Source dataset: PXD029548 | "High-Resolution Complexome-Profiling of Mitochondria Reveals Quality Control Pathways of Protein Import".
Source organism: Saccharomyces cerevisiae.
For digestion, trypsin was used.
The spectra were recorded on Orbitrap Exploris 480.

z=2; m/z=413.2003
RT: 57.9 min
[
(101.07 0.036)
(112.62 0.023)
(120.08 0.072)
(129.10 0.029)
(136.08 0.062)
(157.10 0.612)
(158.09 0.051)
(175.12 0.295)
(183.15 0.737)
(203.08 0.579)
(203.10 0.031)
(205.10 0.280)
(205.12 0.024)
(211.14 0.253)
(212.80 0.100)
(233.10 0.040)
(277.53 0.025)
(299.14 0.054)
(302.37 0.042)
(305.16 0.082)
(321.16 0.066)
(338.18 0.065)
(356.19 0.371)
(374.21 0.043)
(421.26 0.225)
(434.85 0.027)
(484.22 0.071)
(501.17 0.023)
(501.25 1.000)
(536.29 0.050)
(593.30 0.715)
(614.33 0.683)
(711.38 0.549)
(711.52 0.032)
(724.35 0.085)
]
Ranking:
- TMGDVFR: 99%
Modifications: none | Elemental formula: C35H56N10O11S | Precursor mass error: +1.2 ppm | Explained intensity: 26% | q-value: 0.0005 | Organism: Saccharomyces cerevisiae | Measured neutral mass: 824.386 Da | Order taken from the database: V5-F6
Peak assignments:
- 175.12: y1
- 421.26: y3
- 536.29: y4
- 593.30: y5
- 724.35: y6
- 233.10: b2
- 158.09: y1-NH3
- 305.16: y2-NH3
- 205.10: a2
- 120.08: imm(F)